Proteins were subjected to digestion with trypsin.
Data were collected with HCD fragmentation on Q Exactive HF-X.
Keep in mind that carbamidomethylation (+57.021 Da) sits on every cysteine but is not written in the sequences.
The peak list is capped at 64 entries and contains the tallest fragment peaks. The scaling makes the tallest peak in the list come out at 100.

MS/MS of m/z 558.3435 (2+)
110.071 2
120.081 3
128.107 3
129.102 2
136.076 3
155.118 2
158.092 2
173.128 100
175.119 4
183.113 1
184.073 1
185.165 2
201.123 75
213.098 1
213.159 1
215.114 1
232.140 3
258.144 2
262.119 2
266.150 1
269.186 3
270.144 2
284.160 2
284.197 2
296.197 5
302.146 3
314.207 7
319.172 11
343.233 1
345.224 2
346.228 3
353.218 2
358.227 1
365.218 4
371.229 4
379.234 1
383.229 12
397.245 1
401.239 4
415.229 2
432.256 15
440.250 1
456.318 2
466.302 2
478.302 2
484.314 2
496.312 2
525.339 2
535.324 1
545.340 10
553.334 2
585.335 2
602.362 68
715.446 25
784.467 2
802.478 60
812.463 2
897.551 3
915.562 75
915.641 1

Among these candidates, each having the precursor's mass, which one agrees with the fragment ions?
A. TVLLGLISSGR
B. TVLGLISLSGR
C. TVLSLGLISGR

TVLSLGLISGR, listed as C. Ion matches (b and y): 8 for A, 10 for B and 13 for C.

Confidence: high, 99%
Identified fragments: a(2)+ (173.128), y(9)+ (915.562), b(2)+ (201.123), y(6)+ (602.362), y(8)+ (802.478), y(7)+ (715.446), y(4)+ (432.256), b(4)-H2O+ (383.229), y(3)+ (319.172), y(5)+ (545.340), b(3)+ (314.207), b(3)-H2O+ (296.197), b(4)+ (401.239), y(1)+ (175.119), int(LSLG) (371.229), y(2)+ (232.140), y(3)-NH3+ (302.146), y(9)-H2O+ (897.551), y(8)-H2O+ (784.467), b(6)-H2O+ (553.334), b(5)-H2O+ (496.312), int(VL-CO) (185.165), y(1)-NH3+ (158.092), int(SLG) (258.144), y(4)-NH3+ (415.229), int(LGL) (284.197), y(6)-NH3+ (585.335), b(2)-H2O+ (183.113), int(VL) (213.159), y(7)++ (358.227), y(2)-NH3+ (215.114)